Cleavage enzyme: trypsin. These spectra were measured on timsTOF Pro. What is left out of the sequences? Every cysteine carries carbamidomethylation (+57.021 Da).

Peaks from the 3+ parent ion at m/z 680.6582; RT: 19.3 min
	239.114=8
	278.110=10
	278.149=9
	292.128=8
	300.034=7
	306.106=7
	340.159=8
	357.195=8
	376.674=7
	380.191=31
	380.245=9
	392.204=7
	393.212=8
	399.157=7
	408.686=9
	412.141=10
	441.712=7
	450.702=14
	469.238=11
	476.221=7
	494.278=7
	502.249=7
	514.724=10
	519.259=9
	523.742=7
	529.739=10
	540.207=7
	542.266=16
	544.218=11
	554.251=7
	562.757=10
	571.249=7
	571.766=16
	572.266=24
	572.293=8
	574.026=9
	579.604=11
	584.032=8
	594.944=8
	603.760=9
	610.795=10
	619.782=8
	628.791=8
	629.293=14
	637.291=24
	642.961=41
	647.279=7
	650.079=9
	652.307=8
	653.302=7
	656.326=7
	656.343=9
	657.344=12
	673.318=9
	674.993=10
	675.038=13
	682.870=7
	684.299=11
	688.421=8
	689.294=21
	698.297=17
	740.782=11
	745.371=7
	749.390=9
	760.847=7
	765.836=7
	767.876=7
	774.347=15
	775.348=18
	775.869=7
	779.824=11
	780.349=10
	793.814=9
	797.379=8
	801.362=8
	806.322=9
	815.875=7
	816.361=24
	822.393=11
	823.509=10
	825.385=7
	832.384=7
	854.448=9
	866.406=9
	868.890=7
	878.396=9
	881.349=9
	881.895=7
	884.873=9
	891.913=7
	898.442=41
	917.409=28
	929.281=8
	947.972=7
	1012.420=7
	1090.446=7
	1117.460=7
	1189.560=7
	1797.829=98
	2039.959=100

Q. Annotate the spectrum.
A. 2039.96 (precursor); 1797.83 (y15); 898.44 (b7); 642.96 (y16(3+)); 380.19 (b3); 917.41 (y8); 816.36 (y7); 571.77 (y10(2+)); 774.35 (y13(2+)); 450.70 (y8-NH3(2+)); 822.39 (y14-NH3(2+)); 684.30 (y12-NH3(2+)); 514.72 (y9-NH3(2+)); 562.76 (y10-H2O(2+)); 674.99 (precursor-NH3(3+)); 656.34 (b5); 519.26 (int(LYQN)); 278.15 (y2); 408.69 (y7(2+)); 619.78 (y11-H2O(2+)); 628.79 (y11(2+)); 340.16 (y6(2+)); 881.90 (b15(2+)); 392.20 (y3); 765.84 (y13-NH3(2+)); 815.88 (b14-H2O(2+))

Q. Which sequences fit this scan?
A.
1) IEHLYQNPQTHTEGNMK (very strong, 99%)